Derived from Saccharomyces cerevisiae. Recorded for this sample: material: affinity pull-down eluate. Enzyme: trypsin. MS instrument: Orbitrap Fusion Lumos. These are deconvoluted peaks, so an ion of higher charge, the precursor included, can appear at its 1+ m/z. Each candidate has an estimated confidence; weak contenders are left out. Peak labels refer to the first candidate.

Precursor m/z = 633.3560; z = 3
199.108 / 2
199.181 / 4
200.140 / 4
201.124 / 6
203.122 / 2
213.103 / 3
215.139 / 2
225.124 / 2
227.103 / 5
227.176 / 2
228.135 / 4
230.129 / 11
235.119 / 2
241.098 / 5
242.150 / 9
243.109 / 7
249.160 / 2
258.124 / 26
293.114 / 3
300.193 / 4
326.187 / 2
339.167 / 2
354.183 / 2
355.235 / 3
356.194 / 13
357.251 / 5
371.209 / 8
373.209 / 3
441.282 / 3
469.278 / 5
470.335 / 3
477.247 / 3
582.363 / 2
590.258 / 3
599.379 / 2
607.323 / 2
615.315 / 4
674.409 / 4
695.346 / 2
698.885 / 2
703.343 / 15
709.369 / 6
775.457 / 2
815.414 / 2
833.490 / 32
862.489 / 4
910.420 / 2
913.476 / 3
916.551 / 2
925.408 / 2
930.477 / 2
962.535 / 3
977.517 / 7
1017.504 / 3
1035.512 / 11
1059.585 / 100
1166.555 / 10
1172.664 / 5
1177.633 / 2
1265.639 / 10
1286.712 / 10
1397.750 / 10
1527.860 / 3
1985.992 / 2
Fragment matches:
- 199.108: int. PE-CO
- 199.181: int. II-CO
- 200.140: int. NI-CO
- 227.103: int. PE
- 227.176: int. II
- 228.135: int. NI
- 230.129: a2
- 235.119: int. PH
- 242.150: int. IQ
- 243.109: int. QN
- 258.124: b2
- 300.193: y5^2+
- 355.235: int. IIQ
- 356.194: int. IQN
- 357.251: y3
- 371.209: b3
- 469.278: int. IIQN
- 470.335: y4
- 477.247: int. PHEL
- 590.258: int. PEPHE
- 599.379: y5
- 698.885: y12-H2O^2+
- 703.343: int. PEPHEL
- 709.369: b6-NH3
- 833.490: y7
- 962.535: y8
- 1059.585: y9
- 1172.664: y10
- 1286.712: y11
- 1397.750: y12-NH3
- 1527.860: y13
Leading candidate: WAIIQNIPEPHELPLK
How sure: 0.99
Modified residues: none
Error: +0.0 ppm
Cleavages seen: 10 of 15
Observed mass: 1897.046 Da
Order taken from the database: W1-A2, I4-Q5, P10-H11, P14-K16